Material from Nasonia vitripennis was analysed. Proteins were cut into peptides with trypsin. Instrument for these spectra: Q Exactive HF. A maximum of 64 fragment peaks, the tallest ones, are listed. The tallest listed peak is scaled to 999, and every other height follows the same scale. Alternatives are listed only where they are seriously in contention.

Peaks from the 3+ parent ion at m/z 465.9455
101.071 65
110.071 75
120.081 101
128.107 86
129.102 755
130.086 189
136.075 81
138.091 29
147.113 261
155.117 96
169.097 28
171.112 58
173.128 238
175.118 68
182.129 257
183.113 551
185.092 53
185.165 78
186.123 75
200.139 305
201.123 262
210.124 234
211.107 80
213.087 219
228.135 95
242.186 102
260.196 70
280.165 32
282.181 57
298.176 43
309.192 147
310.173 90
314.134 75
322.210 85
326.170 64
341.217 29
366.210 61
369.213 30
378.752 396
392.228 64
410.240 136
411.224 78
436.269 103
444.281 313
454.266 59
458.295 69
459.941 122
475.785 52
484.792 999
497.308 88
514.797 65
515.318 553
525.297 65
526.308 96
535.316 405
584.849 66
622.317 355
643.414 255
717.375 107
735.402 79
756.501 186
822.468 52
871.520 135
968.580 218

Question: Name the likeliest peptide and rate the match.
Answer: QVVTPDLKAPSLK (near certain)

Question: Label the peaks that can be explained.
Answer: 101.071 is a1+, 129.102 is y1-H2O+, 130.086 is y1-NH3+, 147.113 is y1+, 169.097 is internal AP, 173.128 is internal VT-CO, 183.113 is internal VT-H2O, 185.092 is internal PS, 200.139 is a2+, 201.123 is internal VT, 210.124 is b2-H2O+, 211.107 is b2-NH3+, 213.087 is internal PD, 228.135 is b2+, 242.186 is y2-H2O+, 260.196 is y2+, 280.165 is internal VTP-H2O, 298.176 is internal VTP, 309.192 is b3-H2O+, 310.173 is b3-NH3+, 314.134 is internal TPD, 322.210 is y6++, 326.170 is internal PDL, 369.213 is internal APSL, 378.752 is y7++, 410.240 is b4-H2O+, 411.224 is b4-NH3+, 436.269 is y8++, 444.281 is y4+, 454.266 is internal PDLK, 459.941 is prec-H2O+++, 475.785 is y9-H2O++, 484.792 is y9++, 497.308 is y5-H2O+, 515.318 is y5+, 525.297 is b5+, 526.308 is y10-H2O++, 535.316 is y10++, 584.849 is y11++, 622.317 is b6-H2O+, 643.414 is y6+, 735.402 is b7-H2O+, 756.501 is y7+, 871.520 is y8+, 968.580 is y9+

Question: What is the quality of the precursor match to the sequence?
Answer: The calculated m/z is 465.9450, so the error is +1.0 ppm.

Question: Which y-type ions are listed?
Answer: y1, y2, y4, y5, y6, y7, y8, y9, y10 and y11.

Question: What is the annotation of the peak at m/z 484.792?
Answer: m/z 484.792 = y9++; the last 9 residues (PDLKAPSLK), charge 2+.